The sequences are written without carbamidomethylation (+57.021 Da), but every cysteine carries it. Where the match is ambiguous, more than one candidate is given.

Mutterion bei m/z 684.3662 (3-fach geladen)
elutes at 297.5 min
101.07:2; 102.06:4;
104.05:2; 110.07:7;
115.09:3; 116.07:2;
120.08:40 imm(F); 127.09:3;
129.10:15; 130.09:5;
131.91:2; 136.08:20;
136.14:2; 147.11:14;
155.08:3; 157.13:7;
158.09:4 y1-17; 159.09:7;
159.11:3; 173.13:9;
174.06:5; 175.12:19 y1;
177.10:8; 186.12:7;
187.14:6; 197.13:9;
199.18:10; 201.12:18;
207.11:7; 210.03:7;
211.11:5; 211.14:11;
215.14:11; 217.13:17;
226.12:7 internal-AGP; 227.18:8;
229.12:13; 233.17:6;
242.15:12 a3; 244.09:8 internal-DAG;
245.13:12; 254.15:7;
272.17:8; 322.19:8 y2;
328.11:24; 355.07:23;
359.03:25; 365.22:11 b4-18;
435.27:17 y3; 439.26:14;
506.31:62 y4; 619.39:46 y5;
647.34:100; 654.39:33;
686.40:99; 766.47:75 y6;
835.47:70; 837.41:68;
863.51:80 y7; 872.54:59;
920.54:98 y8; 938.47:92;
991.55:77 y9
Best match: APTLTLSSSSDAGPFLAIFR (confidence 90%)
Precursor error: +1.6 ppm; From protein: Phosphatidylethanolamine-binding protein (BN1205_083915, V4ZJE8); Protein positions: 233-252; Protein's organism: Toxoplasma gondii; Measured neutral mass: 2050.077 Da; Stretches of unproven order: A1-D11

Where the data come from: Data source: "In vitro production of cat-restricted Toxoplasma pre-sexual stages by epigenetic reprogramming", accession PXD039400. Species in the dataset: Homo sapiens and Toxoplasma gondii RH. Sample details: strain: RH AP2XII-1 mAID / AP2XI-2 mAID; material: infected human foreskin fibroblast cells; genotype: AP2XII-1 and AP2XI-2 conditional double knockdown (auxin-inducible degron); treatment: indole-3-acetic acid (AP2 depletion); time: 48 h; medium: DMEM with 10% fetal bovine serum. The enzyme used for digestion was trypsin. Data acquired on Q Exactive HF.